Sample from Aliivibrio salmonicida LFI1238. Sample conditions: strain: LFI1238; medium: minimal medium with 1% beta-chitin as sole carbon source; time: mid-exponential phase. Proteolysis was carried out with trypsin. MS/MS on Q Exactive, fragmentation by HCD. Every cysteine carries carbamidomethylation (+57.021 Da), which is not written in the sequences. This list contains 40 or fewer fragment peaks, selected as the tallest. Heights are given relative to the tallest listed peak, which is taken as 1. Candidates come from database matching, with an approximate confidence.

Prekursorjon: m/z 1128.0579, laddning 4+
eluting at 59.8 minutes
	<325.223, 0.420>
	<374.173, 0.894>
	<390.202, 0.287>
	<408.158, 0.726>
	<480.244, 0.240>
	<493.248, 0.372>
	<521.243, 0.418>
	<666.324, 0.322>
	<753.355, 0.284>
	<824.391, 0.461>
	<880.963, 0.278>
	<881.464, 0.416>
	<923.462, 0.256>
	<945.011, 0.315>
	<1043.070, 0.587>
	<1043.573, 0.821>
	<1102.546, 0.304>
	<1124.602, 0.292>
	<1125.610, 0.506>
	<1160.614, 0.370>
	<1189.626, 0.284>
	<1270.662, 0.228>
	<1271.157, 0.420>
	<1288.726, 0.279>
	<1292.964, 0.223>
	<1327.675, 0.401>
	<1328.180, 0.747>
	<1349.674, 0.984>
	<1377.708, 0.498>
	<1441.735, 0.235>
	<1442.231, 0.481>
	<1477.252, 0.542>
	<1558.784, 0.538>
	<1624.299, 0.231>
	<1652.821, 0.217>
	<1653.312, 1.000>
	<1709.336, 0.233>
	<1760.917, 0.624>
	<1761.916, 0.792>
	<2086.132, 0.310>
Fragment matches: y4 480.24, y5 +W 666.32, y6 +S 753.36, y7 +A 824.39, y8 +V 923.46, y12 1349.67, y16 1760.92, y16^2+ 880.96, y17^2+ +K 945.01, y19^2+ +PV 1043.07, y20^2+ +Y 1124.60, y22^2+ +YE 1270.66, y23^2+ +N 1327.68, y25^2+ +EV 1441.74, y26^2+ +A 1477.25, y27^2+ +Y 1558.78, y28^2+ +M 1624.30, y29^2+ +G 1652.82, b3 +LME 374.17, b4 +F 521.24, a4 493.25, int. PVK 325.22, int. EFL 390.20, int. MEF 408.16, y16^2+ isotope 881.46, y19^2+ isotope 1043.57, y22^2+ isotope 1271.16, y23^2+ isotope 1328.18, y25^2+ isotope 1442.23, y16 isotope 1761.92
Matches: {"LMEFLTGDVAQGMYAEVNYEYPVKPSVKPSELVASWGEFK": "90%"}
Elemental formula: C208H310N46O62S2; Mass error: +1.4 ppm; Explained intensity: 78%; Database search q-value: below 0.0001; Source protein: Iron(III) ABC transporter, periplasmic iron-compound-binding protein (fbpA, B6EL20); Position in protein: 271-310; Taxon: Aliivibrio salmonicida; Precursor neutral mass: 4508.202 Da; Order not fixed by the main ion series: L1-E3, L5-Q11, E16-V17, Y19-E20, P22-V23, P25-K28, P29-L32, G37-K40